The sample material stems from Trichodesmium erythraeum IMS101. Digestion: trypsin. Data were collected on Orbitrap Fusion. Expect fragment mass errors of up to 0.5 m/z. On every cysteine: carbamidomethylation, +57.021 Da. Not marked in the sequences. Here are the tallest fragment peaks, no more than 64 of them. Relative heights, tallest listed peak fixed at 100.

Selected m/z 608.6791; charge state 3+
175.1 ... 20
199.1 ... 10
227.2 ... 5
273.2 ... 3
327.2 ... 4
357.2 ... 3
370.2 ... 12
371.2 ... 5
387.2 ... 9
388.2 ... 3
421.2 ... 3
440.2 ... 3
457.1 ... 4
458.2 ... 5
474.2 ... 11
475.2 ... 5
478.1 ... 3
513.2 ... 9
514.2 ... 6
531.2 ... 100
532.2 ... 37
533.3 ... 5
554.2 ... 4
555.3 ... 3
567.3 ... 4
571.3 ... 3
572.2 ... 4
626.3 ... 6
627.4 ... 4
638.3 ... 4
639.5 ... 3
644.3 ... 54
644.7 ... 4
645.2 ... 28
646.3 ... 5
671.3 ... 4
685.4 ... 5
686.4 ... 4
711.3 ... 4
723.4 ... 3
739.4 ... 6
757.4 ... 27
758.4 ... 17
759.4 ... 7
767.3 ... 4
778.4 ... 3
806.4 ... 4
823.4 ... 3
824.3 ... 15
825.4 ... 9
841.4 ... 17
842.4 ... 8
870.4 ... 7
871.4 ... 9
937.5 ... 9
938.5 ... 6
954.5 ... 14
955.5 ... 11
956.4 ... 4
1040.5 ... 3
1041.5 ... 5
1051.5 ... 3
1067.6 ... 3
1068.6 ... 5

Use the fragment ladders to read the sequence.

Precursor at m/z 608.6791 and 3+, hence neutral mass 1823.015 Da.

y ions read from the C-terminal end; the starting point is water plus a proton (19.018):
y1 175.1: +156.1 = R
y3 387.2: +212.1 = tentatively D + P, or L/I + V, order unknown
y4 474.2: +87.0 = S
y5 531.2: +57.0 = G
y6 644.3: +113.1 = L/I
y7 757.4: +113.1 = L/I
y8 870.4: +113.0 = L/I
y10 1040.5: +170.1 = tentatively A + V, or G + L/I, order unknown
How far from the last y ion to MH+? 783.5 = an open gap

b series, read from the N-terminus, starting from a proton (1.007):
b ion 458.2: +457.2 = an open gap
b ion 571.3: +113.1 = L/I
b ion 685.4: +114.1 = N
b ion 841.4: +156.0 = tentatively R, or G + V, order unknown
b ion 954.5: +113.1 = L/I
b ion 1067.6: +113.1 = L/I

Joining the ladders at b 685.4 and y 1040.5: 99.1 = V
Joining the ladders at b 841.4 and y 1040.5: 56.9 = G

These singly charged ions give only part of the sequence: {457.2}LNVGLLLLGS{212.1}R. L is written for L/I.

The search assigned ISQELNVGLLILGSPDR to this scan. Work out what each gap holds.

457.2 Da is ISQE, whose residues add up to 457.217.
212.1 Da is PD, whose residues add up to 212.080.
The whole peptide comes to 1823.015 Da, against 1823.015 measured.

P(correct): 99%
Explained peaks: y_1 175.1, y_3 387.2, y_4 474.2, y_5 531.2, y_6 644.3, y_7 757.4, y_8 870.4, y_10 1040.5, b_4 458.2, b_5 571.3, b_6 685.4, b_8 841.4, b_8++ 421.2, b_9 954.5, b_10 1067.6, y_3-NH3 370.2, y_5-H2O 513.2, y_6-H2O 626.3, b_4-H2O 440.2, b_5-NH3 554.2, b_7-NH3 767.3, b_8-H2O 823.4, b_9-NH3 937.5, y_3 iso1 388.2, y_5 iso1 532.2, y_7 iso1 758.4, b_8 iso1 842.4, b_9-NH3 iso1 938.5, b_9 iso1 955.5